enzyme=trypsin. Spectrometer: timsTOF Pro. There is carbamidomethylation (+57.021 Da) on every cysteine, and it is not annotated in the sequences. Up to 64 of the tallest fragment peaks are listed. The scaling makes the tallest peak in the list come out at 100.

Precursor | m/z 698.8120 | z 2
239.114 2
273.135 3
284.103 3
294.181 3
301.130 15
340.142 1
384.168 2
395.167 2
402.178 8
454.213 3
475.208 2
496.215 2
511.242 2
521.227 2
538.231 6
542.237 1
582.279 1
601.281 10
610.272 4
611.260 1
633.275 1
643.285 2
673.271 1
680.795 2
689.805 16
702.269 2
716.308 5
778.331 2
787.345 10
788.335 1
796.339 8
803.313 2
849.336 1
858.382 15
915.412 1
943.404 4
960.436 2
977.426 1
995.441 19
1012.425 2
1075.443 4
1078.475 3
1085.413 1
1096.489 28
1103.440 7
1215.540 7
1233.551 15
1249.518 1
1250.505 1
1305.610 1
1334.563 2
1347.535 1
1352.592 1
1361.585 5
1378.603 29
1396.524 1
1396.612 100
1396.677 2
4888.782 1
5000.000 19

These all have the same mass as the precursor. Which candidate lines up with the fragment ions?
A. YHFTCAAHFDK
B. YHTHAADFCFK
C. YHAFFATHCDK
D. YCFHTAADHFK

Best fit: B
Counting the matched b and y ions gives 5 for A, 16 for B, 4 for C and 4 for D.

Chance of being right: 99%
Peaks accounted for: y2 294.181; y3 454.213; y4 601.281; y5 716.308; y6 787.345; y7 858.382; y8 995.441; y9 1096.489; y10 1233.551; b2 301.130; b3 402.178; b5 610.272; b7 796.339; b8 943.404; b9 1103.440; b10 1250.505; y8-H2O 977.426; y9-H2O 1078.475; y10-H2O 1215.540; b3-H2O 384.168; b4-H2O 521.227; b7-H2O 778.331; a2 273.135; a5 582.279; a8 915.412; a9 1075.443; prec-H2O++ 689.805; prec 1396.612; internal-HT 239.114; internal-HAAD 395.167